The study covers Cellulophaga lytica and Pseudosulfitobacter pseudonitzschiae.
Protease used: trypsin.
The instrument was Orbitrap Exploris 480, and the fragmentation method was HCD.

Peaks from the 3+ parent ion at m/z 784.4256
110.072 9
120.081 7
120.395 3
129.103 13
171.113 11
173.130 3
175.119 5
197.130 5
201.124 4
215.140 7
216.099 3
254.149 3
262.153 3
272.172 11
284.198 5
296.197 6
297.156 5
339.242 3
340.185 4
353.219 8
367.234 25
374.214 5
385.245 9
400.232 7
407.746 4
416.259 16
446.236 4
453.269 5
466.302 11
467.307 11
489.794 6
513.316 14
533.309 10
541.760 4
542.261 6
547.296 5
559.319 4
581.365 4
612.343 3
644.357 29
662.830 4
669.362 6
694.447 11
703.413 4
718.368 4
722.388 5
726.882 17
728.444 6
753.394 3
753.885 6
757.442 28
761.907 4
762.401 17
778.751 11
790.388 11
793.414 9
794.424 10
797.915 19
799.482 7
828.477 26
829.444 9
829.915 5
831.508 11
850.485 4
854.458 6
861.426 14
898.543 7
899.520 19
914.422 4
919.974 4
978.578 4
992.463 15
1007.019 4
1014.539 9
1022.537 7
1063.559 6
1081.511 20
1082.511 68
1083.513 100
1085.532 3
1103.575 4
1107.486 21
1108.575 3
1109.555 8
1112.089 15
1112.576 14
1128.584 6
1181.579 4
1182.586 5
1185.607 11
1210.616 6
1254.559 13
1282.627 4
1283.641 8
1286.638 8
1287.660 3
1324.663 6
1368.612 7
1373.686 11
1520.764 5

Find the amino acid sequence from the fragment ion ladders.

The 3+ precursor at m/z 784.4256 corresponds to a neutral mass of 2350.255 Da.

y ladder, starting at 19.018 for water plus a proton, read from the C-terminus:
y1 175.119: +156.101 = R
y2 272.172: +97.053 = P
y3 400.232: +128.060 = Q
y4 513.316: +113.084 = L/I
y5 644.357: +131.041 = M
y6 757.442: +113.085 = L/I
y7 828.477: +71.035 = A
y8 899.520: +71.043 = A
y9 1014.539: +115.019 = D
y10 1128.584: +114.045 = N
y11 1185.607: +57.023 = G
y12 1286.638: +101.031 = T
y13 1373.686: +87.048 = S
y14 1520.764: +147.078 = F
Remainder from the last y ion to MH+: 830.50 = an unread stretch

b-ion ladder, read starting at the N-terminus, from a single proton (1.007):
b ion 339.242: +338.235 = an unread stretch
b ion 581.365: +242.123 = a gap that fits E + L/I, or K + N (order open)
b ion 694.447: +113.082 = L/I
b ion 831.508: +137.061 = H
b ion 978.578: +147.070 = F

These singly charged ions give only part of the sequence: (338.235 Da)(242.123 Da)LHFSTGNDAALMLQPR. L stands for leucine or isoleucine, which have the same mass.

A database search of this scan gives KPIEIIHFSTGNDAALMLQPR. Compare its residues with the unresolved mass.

338.235: KPI, 338.232 by calculation
242.123: EI, 242.127 by calculation
Calculated mass 2350.247 Da; observed 2350.255 Da.

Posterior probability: 0.99
Assigned peaks: {"175.12": "y1 +R", "272.17": "y2 +P", "400.23": "y3 +Q", "513.32": "y4 +L", "644.36": "y5 +M", "757.44": "y6 +L", "828.48": "y7 +A", "899.52": "y8 +A", "1014.54": "y9 +D", "1128.58": "y10 +N", "1185.61": "y11 +G", "1286.64": "y12 +T", "1373.69": "y13 +S", "1520.76": "y14 +F", "1007.02": "y18^2", "1063.56": "y19^2 +I", "1112.09": "y20^2 +P", "339.24": "b3 +KPI", "581.37": "b5 +EI", "694.45": "b6 +I", "831.51": "b7 +H", "416.26": "b7^2", "978.58": "b8 +F", "489.79": "b8^2", "533.31": "b9^2 +S", "612.34": "b11^2 +TG", "669.36": "b12^2 +N", "726.88": "b13^2 +D", "762.40": "b14^2 +A", "797.92": "b15^2 +A", "854.46": "b16^2 +L", "919.97": "b17^2 +M", "1103.58": "y20-NH3^2", "407.75": "b7-NH3^2", "718.37": "b13-NH3^2", "753.39": "b14-H2O^2", "753.89": "b14-NH3^2", "778.75": "precursor-NH3^3", "340.19": "int. PIE", "453.27": "int. PIEI", "703.41": "int. PIEIIH", "110.07": "imm. H", "120.08": "imm. F"}
Apparently also in the isolation window: VTNFDMANEWVSR (2+), giving b2 201.12, y2 262.15, y4 547.30, y6 790.39, y7 861.43, y8 992.46, y9 1107.49, y10 1254.56